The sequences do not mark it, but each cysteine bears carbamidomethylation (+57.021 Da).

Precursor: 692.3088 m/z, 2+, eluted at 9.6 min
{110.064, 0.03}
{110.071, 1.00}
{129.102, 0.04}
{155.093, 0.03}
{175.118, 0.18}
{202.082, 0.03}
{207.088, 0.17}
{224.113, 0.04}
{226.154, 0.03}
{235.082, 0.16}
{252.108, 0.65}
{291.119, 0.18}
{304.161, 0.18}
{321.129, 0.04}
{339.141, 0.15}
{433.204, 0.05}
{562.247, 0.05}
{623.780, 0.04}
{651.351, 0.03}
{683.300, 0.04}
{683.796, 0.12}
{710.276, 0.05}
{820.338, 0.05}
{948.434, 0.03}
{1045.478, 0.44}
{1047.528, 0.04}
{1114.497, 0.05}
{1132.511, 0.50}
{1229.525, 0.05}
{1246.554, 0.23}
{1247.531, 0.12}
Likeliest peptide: HNSPKEEEEER
ID confidence: 0.99
Theoretical neutral mass: 1382.6062 Da; Backbone bonds with an ion: 9 of 10; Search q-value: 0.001; Source protein: NACHT, LRR and PYD domains-containing protein 3 (Nlrp3, Q8R4B8); Peptide ends: one end was not made by the enzyme; Order not fixed by the main ion series: none
Assigned peaks: imm H 110.071, b(2) 252.108, y(9) 1132.511, y(8) 1045.478, y(10) 1246.554, y(1) 175.118, y(2) 304.161, b(2)-NH3 235.082, b(3) 339.141, prec-NH3++ 683.796, y(3) 433.204, y(10)-NH3 1229.525, y(4) 562.247, y(6) 820.338, y(9)-H2O 1114.497, y(10)++ 623.780, b(3)-H2O 321.129, prec-H2O++ 683.300, a(2) 224.113, y(7) 948.434, internal NS 202.082, internal PK 226.154

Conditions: Taxon: Mus musculus. Proteolysis was carried out with trypsin. Note that the data were acquired on Q Exactive HF with HCD fragmentation.